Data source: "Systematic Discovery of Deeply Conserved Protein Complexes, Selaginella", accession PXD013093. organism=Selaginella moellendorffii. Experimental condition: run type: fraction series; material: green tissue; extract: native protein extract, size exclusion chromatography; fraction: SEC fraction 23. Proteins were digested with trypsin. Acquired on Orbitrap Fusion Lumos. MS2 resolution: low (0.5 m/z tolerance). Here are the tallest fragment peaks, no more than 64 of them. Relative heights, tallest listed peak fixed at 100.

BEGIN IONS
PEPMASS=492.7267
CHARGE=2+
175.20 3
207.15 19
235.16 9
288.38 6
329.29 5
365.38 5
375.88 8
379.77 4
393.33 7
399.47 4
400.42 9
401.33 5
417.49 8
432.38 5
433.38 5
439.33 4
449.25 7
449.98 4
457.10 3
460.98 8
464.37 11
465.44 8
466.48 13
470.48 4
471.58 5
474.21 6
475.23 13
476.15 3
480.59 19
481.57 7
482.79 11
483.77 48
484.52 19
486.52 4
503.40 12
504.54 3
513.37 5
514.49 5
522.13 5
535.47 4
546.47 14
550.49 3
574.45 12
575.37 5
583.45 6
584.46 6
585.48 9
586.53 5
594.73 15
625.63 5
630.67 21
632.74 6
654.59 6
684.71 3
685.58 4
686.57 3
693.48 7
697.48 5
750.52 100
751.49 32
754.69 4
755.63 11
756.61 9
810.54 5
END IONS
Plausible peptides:
1. SFGM(ox)EEIR (confidence 99%)
Formula: C41H65N11O15S
Bonds covered: 6 of 7
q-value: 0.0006
Precursor neutral mass: 983.439 Da
Residues the ladder does not order: S1-F2
Ion assignments:
175.20  y(1)
207.15  a(2)
235.16  b(2)
288.38  y(2)
375.88  y(6)^2+
399.47  y(3)-H2O
400.42  y(3)-NH3
417.49  y(3)
439.33  b(4)
483.77  p-H2O^2+
546.47  y(4)
693.48  y(5)
697.48  b(6)
750.52  y(6)
751.49  y(6) isotope
810.54  b(7)